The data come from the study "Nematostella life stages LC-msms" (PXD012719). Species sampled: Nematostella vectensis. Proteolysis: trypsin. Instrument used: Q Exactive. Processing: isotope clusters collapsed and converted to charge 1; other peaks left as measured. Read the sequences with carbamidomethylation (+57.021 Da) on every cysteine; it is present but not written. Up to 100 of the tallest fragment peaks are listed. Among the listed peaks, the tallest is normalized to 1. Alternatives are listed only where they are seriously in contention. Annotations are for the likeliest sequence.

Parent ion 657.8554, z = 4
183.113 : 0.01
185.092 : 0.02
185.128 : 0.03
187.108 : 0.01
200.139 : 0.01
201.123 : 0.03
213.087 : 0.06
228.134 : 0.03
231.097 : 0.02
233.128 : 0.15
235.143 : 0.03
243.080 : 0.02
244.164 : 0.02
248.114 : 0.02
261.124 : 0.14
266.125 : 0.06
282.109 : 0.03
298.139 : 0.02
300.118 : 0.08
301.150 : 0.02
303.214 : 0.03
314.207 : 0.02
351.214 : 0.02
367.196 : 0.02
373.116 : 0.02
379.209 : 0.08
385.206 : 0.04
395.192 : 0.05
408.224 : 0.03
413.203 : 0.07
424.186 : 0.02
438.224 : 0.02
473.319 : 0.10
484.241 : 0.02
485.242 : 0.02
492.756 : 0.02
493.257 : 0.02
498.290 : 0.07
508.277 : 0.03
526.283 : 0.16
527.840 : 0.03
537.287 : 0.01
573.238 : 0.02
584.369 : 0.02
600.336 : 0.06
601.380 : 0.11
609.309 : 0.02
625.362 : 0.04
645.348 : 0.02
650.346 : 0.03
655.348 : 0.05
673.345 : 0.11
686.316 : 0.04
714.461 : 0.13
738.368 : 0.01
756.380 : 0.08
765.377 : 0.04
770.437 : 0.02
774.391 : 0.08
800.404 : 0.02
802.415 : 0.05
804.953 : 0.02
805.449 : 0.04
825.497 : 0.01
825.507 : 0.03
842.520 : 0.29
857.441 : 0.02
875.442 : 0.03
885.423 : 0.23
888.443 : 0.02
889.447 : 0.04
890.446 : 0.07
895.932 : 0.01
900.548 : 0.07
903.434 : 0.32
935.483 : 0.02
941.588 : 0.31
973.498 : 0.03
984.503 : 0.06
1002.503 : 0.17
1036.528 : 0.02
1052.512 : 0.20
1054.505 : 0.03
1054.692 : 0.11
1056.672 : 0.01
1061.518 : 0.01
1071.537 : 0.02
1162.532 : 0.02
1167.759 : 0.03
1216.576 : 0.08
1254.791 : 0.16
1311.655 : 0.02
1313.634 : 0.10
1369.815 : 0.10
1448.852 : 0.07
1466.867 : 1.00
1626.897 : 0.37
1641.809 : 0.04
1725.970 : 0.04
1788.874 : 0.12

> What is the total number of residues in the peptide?
23 residues.

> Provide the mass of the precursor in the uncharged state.
2627.392 Da, which is the difference m/z − 1.00728 multiplied by 4.

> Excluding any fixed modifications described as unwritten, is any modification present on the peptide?
None.

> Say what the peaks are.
{"303.21": "y2 +KR", "473.32": "y4 +GI", "601.38": "y5 +Q", "714.46": "y6 +L", "842.52": "y7 +Q", "941.59": "y8 +V", "527.84": "y9++ +L", "1167.76": "y10 +L", "1254.79": "y11 +S", "1369.82": "y12 +D", "1466.87": "y13 +P", "1626.90": "y14 +C", "1725.97": "y15 +V", "266.13": "b3 +GAH", "379.21": "b4 +L", "673.35": "b6 +FF", "774.39": "b7 +T", "903.43": "b8 +E", "1002.50": "b9 +V", "1162.53": "b10 +C", "200.14": "y3-NH3++", "825.50": "y7-NH3", "1448.85": "y13-H2O", "804.95": "y14-H2O++", "248.11": "b3-H2O", "756.38": "b7-H2O", "885.42": "b8-H2O", "351.21": "a4", "645.35": "a6", "875.44": "a8", "183.11": "internal SL-H2O", "185.09": "internal PD-CO", "201.12": "internal SL", "213.09": "internal PD", "228.13": "internal VQ", "231.10": "internal TE", "282.11": "internal PDS-H2O", "300.12": "internal PDS", "314.21": "internal SLL", "373.12": "internal CPD", "413.20": "internal PDSL", "526.28": "internal PDSLL", "805.45": "y14-H2O++ M+1"}

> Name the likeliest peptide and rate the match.
GAHLFFTEVCPDSLLVQLQGIKR, 0.99

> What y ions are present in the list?
y2, y4, y5, y6, y7, y8, y9, y10, y11, y12, y13, y14 and y15.